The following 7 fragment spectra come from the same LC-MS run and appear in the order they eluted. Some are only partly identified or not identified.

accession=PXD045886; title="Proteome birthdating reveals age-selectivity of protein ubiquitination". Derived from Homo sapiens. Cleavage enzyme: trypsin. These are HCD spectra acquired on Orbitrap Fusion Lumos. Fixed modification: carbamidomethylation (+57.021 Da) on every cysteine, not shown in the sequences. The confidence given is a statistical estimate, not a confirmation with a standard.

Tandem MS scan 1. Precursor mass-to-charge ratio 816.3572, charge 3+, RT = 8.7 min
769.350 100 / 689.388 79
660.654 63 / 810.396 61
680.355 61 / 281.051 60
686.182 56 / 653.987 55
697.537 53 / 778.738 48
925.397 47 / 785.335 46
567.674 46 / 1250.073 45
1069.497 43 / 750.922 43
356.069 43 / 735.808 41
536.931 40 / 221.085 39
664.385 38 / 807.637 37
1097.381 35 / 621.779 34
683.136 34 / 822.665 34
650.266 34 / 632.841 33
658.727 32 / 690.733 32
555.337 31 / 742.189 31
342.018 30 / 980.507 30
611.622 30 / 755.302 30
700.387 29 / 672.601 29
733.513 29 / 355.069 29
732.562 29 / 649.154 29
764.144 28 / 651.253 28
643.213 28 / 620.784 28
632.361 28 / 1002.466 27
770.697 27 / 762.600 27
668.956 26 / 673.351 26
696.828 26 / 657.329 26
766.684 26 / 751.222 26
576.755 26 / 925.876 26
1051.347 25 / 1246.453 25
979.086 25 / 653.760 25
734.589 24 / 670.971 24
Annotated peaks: nothing assigned
Leading candidate: not identified

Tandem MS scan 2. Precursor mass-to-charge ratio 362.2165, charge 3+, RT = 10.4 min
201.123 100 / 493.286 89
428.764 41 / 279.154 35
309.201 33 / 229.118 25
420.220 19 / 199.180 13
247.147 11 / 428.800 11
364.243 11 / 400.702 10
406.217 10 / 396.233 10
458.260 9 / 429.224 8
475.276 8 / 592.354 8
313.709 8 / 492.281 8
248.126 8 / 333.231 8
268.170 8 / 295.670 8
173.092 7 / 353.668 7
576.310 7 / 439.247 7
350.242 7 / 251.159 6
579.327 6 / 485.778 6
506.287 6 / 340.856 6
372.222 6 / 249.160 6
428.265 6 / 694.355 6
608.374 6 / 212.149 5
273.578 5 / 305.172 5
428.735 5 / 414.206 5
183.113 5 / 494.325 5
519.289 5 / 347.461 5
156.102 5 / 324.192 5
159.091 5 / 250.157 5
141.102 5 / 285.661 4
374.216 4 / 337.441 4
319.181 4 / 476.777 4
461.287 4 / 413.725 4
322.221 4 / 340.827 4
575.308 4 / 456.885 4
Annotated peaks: nothing assigned
Leading candidate: no confident match

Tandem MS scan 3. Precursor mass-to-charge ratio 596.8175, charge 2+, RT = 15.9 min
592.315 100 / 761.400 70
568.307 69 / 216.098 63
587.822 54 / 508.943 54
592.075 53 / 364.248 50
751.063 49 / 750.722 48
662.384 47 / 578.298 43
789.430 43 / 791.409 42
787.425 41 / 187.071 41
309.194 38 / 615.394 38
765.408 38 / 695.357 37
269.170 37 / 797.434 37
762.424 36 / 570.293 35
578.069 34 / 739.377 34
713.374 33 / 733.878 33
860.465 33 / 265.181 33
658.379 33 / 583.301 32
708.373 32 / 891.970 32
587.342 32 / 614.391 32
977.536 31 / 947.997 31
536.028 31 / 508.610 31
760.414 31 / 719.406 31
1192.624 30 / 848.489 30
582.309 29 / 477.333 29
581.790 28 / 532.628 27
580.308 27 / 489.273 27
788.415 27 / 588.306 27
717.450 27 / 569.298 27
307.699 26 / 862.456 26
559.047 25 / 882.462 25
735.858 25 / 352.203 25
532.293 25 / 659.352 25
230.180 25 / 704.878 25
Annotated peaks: nothing assigned
Leading candidate: none found

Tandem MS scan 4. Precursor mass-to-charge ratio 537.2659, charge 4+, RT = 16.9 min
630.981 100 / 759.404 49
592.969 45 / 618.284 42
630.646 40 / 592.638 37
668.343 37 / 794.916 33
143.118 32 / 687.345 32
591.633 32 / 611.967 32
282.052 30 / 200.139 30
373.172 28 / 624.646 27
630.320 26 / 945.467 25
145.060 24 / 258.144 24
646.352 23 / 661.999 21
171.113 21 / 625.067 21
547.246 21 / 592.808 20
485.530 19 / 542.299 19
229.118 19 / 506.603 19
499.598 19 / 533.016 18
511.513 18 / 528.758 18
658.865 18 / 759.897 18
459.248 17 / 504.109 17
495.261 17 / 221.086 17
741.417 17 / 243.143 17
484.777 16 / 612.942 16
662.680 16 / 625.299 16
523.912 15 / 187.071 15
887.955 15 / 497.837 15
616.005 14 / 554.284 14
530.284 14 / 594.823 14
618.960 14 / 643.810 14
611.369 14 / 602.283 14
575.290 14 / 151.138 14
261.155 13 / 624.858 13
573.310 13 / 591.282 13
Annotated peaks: nothing assigned
Leading candidate: no confident match

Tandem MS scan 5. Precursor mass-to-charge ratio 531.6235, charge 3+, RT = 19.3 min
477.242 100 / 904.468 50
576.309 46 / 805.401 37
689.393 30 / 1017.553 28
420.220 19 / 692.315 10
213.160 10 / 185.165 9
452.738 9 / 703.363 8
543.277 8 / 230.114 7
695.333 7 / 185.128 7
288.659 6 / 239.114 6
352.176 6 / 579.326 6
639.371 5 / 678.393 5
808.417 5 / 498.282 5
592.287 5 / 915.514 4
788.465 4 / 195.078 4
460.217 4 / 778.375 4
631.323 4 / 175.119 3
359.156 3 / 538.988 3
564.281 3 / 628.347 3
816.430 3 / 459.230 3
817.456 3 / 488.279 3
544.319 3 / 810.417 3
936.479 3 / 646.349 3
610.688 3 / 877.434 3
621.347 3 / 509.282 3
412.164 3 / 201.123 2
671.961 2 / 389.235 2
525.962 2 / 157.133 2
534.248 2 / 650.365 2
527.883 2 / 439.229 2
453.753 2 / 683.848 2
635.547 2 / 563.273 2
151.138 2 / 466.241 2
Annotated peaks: nothing assigned
Leading candidate: unidentified

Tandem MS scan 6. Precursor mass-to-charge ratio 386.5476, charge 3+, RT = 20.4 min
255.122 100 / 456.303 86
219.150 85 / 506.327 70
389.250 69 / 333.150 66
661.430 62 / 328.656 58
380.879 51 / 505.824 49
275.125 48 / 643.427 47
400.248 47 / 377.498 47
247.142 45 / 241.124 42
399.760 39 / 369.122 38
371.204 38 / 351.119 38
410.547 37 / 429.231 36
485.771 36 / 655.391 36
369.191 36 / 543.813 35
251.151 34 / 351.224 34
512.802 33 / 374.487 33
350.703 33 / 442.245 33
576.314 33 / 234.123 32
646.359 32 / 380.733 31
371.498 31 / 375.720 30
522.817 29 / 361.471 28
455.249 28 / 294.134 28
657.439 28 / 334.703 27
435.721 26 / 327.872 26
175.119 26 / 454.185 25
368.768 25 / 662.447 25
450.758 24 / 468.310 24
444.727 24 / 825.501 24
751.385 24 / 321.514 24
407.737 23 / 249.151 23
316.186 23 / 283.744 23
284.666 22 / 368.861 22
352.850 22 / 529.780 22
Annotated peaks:
275.125 → b2 +HH
255.122 → b4++ +PH
328.656 → b5++ +F
435.721 → b7++ +LT
751.385 → b6-H2O
Leading candidate: HHPHFLTHK[Label:2H(4)]
Est. probability: 35%
Alternative assignments: none

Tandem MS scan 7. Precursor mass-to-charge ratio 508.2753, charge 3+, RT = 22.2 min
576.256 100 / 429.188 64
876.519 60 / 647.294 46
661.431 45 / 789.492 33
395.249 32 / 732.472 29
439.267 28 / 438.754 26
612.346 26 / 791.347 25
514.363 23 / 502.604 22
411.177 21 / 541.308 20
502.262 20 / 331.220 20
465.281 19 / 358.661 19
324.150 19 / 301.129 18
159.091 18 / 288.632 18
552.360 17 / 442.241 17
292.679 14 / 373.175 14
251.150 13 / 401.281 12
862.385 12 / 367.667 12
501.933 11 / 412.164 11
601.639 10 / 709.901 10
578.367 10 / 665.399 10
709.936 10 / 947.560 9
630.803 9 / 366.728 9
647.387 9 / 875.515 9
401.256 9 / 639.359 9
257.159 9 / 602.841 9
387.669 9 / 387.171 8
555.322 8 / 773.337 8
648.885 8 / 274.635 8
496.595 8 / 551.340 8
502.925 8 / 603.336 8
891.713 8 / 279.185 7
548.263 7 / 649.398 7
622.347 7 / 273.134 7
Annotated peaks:
401.281 → y3 +HIK[Label:2H(4)]
514.363 → y4 +L
661.431 → y5 +F
331.220 → y5++
732.472 → y6 +A
789.492 → y7 +G
395.249 → y7++
876.519 → y8 +S
947.560 → y9 +A
301.129 → b2 +HY
429.188 → b3 +Q
576.256 → b4 +F
288.632 → b4++
647.294 → b5 +A
324.150 → b5++
367.667 → b6++ +S
791.347 → b7 +G
862.385 → b8 +A
465.281 → y9-H2O++
602.841 → y11-H2O++
603.336 → y11-NH3++
411.177 → b3-H2O
412.164 → b3-NH3
358.661 → b6-H2O++
773.337 → b7-H2O
387.171 → b7-H2O++
273.134 → a2
548.263 → a4
502.604 → prec-NH3+++
251.150 → internal LH
Leading candidate: HYQFASGAFLHIK[Label:2H(4)]
Est. probability: 99%
Alternative assignments: none
Modifications: a SILAC label on K13 | Error: +0.7 ppm | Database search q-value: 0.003 | From protein: Programmed cell death 6-interacting protein (PDCD6IP, Q8WUM4) | Protein's organism: Homo sapiens | Order not shown by the fragments: H1-Y2, H11-K13